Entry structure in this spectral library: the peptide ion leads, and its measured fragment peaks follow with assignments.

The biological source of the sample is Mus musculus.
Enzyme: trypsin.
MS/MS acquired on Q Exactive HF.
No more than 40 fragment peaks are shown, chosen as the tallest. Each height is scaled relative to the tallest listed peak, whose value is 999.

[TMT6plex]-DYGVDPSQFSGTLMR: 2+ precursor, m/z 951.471
-----
101.072; 78 immonium Q
112.087; 79 immonium R-NH3
120.081; 104 immonium F
136.076; 66 immonium Y
158.093; 98 y1-NH3
173.150; 75
175.119; 416 y1
176.160; 82
188.160; 123
230.170; 999 whole tag
248.181; 68
273.213; 228
289.133; 98 y2-NH3
295.141; 95 int. PSQ-H2O
301.244; 77
313.151; 147 int. PSQ
329.239; 84
345.197; 670 b1
376.276; 99
402.218; 67 y3-NH3
433.297; 98
480.266; 150 a2
508.261; 185 b2
534.346; 112
558.309; 253
565.283; 343 b3
636.355; 162 a4
659.358; 121
664.349; 259 b4
772.445; 71
776.472; 111
779.379; 946 b5
891.498; 68
900.503; 101
1091.521; 68 b8
1105.548; 108 y10-H2O
1106.543; 152
1123.558; 958 y10
1128.613; 77
1558.730; 65
-----
Certainty: 99%

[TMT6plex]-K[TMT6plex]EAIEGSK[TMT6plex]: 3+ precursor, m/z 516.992
-----
173.150; 93
186.153; 64
188.160; 104
214.495; 47
214.509; 34
230.171; 999 whole tag
273.213; 69
280.221; 110
301.208; 67
344.742; 200
358.740; 391 b2++
376.276; 226 y1
380.260; 218
394.258; 277 b3++
415.251; 63
430.304; 54
436.803; 125
450.802; 79 b4++
505.319; 63
515.323; 130 b5++
520.330; 276 y3
543.834; 56 b6++
630.388; 50
649.373; 242 y4
657.380; 56
695.919; 130
696.421; 213
696.923; 217
716.472; 95 b2
762.458; 64 y5
787.509; 85 b3
833.492; 80 y6
874.520; 101
875.520; 175
962.531; 64 y7
1232.700; 75
1234.706; 110
1236.702; 58
1238.721; 87
1240.718; 75
-----
Certainty: 99%

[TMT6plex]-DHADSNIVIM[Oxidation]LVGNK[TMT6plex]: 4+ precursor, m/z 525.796
-----
110.072; 551 immonium H
120.081; 117
217.134; 106
230.170; 999 whole tag
238.119; 101
301.697; 107
328.236; 155
334.664; 106 b4++
355.205; 72
376.276; 323 y1
420.215; 429
421.203; 78
426.196; 263 b6-H2O++
433.298; 165
434.212; 425
435.202; 660 b6++
469.233; 74
473.258; 86
477.746; 222
490.755; 90
491.744; 466 b7++
530.351; 561
533.330; 69
534.270; 112
541.277; 113 b8++
544.294; 245
547.341; 469 y3
582.779; 165
586.341; 128
587.344; 128
591.784; 491
602.387; 210
615.903; 310
646.408; 73 y4
673.336; 169
700.428; 96
701.458; 88
730.358; 515
867.418; 86
869.396; 165 b6
-----
Certainty: 98%

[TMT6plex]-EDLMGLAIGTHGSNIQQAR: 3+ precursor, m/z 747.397
-----
104.053; 83 immonium M
110.072; 866 immonium H
120.081; 66
136.076; 72
158.093; 56 y1-NH3
175.119; 202 y1
195.088; 119 int. HG
230.170; 581 whole tag
273.212; 87
301.207; 183
359.212; 57 b1
374.215; 61 y3
376.276; 243
414.291; 78
423.812; 58
474.240; 454 b2
502.273; 81 y4
505.760; 75 y9++
587.324; 367 b3
588.374; 55
615.357; 62 y5
630.366; 220
690.371; 62 a4
696.415; 57
701.401; 113
705.088; 298
718.365; 227 b4
729.393; 66
772.441; 150
775.387; 999 b5
816.434; 141 y7
860.476; 199 a6
873.455; 638 y8
888.471; 512 b6
959.508; 413 b7
978.063; 62
1010.512; 149 y9
1072.596; 68 b8
1168.583; 196 y11
1281.672; 55 y12
-----
Certainty: 99%

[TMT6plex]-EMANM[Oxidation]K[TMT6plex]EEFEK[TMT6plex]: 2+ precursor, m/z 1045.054
-----
155.126; 55
156.123; 63
157.133; 44
173.150; 67
175.157; 56
186.153; 61
188.160; 62
230.171; 999 whole tag
273.213; 48
301.244; 93
331.218; 143 a1
359.213; 283 b1
376.276; 322 y1
462.259; 58 a2
490.254; 176 b2
505.319; 92 y2
561.292; 118 b3
647.340; 96 a4
652.388; 135 y3
675.335; 142 b4
758.372; 58 b5-CH4SO
781.431; 108 y4
833.948; 63
835.439; 45
910.473; 87 y5
935.495; 55
970.031; 43
977.532; 47
1004.046; 44
1004.541; 60
1012.551; 55
1013.052; 621 p-CH4SO++
1115.630; 65 b6-CH4SO
1244.673; 64 b7-CH4SO
1267.733; 60 y6
1373.715; 68 b8-CH4SO
1649.829; 45 b10-CH4SO
1667.863; 54
1866.960; 54
1867.970; 136
-----
Certainty: 99%

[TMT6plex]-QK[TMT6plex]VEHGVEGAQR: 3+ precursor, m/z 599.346
-----
101.071; 121 immonium Q
110.072; 426 immonium H
112.087; 196 immonium R-NH3
115.087; 101
158.093; 200 y1-NH3
175.119; 943 y1
186.076; 291
214.072; 555
230.170; 999 whole tag
269.125; 122
271.093; 340
286.152; 200 y2-NH3
330.234; 124 a1
344.250; 140
358.226; 189 b1
358.252; 146 b2++
360.891; 116
379.898; 116
393.785; 173
431.236; 447 y4
458.306; 177
472.303; 312 b4++
499.271; 103
526.836; 187
535.817; 179
540.833; 200 b5++
560.279; 142 y5
569.344; 438 b6++
604.879; 112
618.879; 101 b7++
695.385; 802
716.371; 364 y7
819.953; 185
820.956; 268
821.456; 311
853.430; 368 y8
881.450; 166
982.469; 133 y9
1481.758; 116
1485.786; 106
-----
Certainty: 99%